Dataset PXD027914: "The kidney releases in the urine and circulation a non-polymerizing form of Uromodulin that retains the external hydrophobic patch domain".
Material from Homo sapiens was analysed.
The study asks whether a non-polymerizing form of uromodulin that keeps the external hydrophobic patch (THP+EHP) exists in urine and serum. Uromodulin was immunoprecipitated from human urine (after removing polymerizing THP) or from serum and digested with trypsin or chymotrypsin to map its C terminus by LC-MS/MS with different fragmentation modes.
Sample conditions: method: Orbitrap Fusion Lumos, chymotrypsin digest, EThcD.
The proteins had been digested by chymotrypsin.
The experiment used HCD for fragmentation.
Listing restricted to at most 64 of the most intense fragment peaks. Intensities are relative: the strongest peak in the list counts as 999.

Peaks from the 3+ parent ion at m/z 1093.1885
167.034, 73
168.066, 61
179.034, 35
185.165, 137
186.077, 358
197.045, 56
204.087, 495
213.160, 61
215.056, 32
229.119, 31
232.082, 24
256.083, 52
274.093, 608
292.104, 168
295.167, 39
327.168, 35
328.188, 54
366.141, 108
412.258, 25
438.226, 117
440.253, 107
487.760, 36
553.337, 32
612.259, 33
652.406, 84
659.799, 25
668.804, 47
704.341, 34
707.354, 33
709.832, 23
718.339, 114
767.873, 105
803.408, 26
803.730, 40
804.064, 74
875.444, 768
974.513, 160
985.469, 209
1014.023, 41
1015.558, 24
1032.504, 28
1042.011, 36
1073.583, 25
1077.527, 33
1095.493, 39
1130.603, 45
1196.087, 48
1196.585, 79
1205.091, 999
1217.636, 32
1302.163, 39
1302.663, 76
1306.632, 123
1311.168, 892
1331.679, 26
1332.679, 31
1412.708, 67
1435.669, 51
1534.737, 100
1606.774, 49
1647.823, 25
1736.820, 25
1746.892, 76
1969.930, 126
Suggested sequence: LVPGTALPHEGSMNSGVVPAC[+57.0215]ARSTL with O-linked sugar of composition HexNAc1Hex1NeuAc1 (+656.228 Da); the site is not settled - 90%
Neutral mass: 3276.544 Da
Peak annotations: 1205.091 (y24++), 1311.168 (Y0++), 875.444 (y8+), 274.093 (oxonium NeuAc-H2O), 204.087 (oxonium HexNAc), 186.077 (oxonium HexNAc-H2O), 985.469 (y19++), 292.104 (oxonium NeuAc), 974.513 (y9+), 185.165 (a2+), 1969.930 (y19+), 438.226 (y8++), 366.141 (oxonium HexHexNAc), 440.253 (int PGTAL), 652.406 (b7+), 1196.585 (y24-NH3++), 1746.892 (b18+), 804.064 (y24+++ isotope), 1412.708 (Y1++), 168.066 (oxonium HexNAc-2H2O), 213.160 (b2+), 1606.774 (y16+), 1196.087 (y24-H2O++), 1130.603 (y11+), 803.730 (y24+++), 487.760 (y9++), 1042.011 (y20++), 327.168 (int PGTA), 707.354 (y6+), 1077.527 (y21++), 1217.636 (y12+), 1332.679 (y13+ isotope), 1331.679 (y13+), 1073.583 (y10+), 1647.823 (b17+), 1015.558 (b10+)